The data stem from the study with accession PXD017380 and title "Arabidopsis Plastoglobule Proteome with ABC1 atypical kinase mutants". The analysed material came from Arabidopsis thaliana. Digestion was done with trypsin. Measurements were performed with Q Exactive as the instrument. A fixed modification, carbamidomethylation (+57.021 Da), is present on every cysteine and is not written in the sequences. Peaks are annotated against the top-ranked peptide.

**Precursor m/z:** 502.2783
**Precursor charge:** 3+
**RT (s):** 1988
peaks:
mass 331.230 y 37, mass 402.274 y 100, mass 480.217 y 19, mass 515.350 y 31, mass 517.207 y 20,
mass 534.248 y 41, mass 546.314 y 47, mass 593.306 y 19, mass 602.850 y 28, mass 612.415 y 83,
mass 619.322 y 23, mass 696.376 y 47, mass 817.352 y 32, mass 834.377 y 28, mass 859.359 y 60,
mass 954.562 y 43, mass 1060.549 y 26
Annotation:
331.230	y3+
402.274	y4+
515.350	y5+
612.415	y6+
954.562	y9+
546.314	y10++
602.850	y11++
480.217	HLND internal
Ranked matches:
1. NGEIHLNDPLAIAK [secure, 99%]
Elemental formula: C66H109N19O21 | Calculated monoisotopic mass: 1503.8045 Da | Mass error: +5.7 ppm | Cleavages seen: 7 of 13 | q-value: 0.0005 | Order not shown by the fragments: N1-E3, L6-D8, I12-K14